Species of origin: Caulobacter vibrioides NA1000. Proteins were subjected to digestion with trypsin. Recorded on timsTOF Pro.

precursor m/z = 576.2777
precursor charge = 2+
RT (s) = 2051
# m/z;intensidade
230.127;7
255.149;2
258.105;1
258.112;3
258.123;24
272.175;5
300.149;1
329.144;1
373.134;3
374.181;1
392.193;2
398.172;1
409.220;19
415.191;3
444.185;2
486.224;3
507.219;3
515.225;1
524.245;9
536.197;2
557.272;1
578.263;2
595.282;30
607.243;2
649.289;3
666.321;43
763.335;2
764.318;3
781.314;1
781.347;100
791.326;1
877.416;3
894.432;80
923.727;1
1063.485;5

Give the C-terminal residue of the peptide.
It is arginine (R).

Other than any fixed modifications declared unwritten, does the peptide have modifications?
No modification to report.

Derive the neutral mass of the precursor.
It comes to 1150.541 Da, via (m/z − 1.00728) × 2.

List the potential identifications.
AWIDAADYAR
Match confidence: 99%
Not ruled out: n/a

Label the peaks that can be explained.
230.13 a2; 258.12 b2; 373.13 internal-DAAD; 392.19 y3-NH3; 409.22 y3; 507.22 y4-NH3; 524.25 y4; 557.27 b5; 595.28 y5; 649.29 y6-NH3; 666.32 y6; 763.34 y7-H2O; 764.32 y7-NH3; 781.35 y7; 894.43 y8; 1063.49 y9-NH3

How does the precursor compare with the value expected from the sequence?
m/z (calc) = 576.2776; error = +0.1 ppm.

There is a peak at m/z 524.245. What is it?
The identity of the m/z 524.245 peak is y4: the last 4 residues (DYAR), charge 1+.

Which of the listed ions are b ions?
b2 and b5.